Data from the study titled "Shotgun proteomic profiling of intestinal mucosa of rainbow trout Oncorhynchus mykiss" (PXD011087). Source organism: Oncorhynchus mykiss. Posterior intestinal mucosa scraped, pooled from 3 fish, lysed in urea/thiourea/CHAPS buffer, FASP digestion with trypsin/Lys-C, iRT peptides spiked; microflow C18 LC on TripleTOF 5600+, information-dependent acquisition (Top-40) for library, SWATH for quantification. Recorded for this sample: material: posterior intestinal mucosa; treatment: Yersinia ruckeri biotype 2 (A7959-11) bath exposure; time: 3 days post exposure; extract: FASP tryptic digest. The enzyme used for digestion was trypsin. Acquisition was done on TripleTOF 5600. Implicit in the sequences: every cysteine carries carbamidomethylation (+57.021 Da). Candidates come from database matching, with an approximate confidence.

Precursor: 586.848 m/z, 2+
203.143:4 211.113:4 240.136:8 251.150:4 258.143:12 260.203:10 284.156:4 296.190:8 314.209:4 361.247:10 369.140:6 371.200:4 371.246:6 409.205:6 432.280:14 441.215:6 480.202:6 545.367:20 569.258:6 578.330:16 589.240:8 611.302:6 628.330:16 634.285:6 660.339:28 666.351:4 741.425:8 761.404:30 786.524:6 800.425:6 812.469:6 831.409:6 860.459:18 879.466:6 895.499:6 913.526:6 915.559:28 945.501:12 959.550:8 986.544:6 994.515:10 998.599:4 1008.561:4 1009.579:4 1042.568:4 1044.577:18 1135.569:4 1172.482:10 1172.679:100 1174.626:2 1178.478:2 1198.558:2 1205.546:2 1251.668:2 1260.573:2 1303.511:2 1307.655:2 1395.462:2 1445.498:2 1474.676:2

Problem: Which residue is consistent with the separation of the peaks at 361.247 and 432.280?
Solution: The distance between the peaks is 71.033, which fits the residue mass of alanine (A), 71.037.

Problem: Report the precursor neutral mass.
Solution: The neutral mass is 1171.681 Da, from (m/z − 1.00728) × 2.

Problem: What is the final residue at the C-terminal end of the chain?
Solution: That is lysine (K).

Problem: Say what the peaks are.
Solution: 240.136 = b2-H2O, 258.143 = b2, 361.247 = y3, 432.280 = y4, 545.367 = y5, 578.330 = parent-NH3 2+, 611.302 = b5-NH3, 628.330 = b5, 741.425 = b6, 895.499 = b8-H2O, 915.559 = y8, 1008.561 = b9-H2O, 1044.577 = y9

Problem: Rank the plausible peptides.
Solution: KEEQIIATLK
Estimated probability: 0.99
Could also be: nothing close

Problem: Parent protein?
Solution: Pre-mRNA-processing factor 19 (LOC110497435, A0A8C7QK34), residues 257 to 266; the same sequence is also encoded elsewhere (other genes: 10).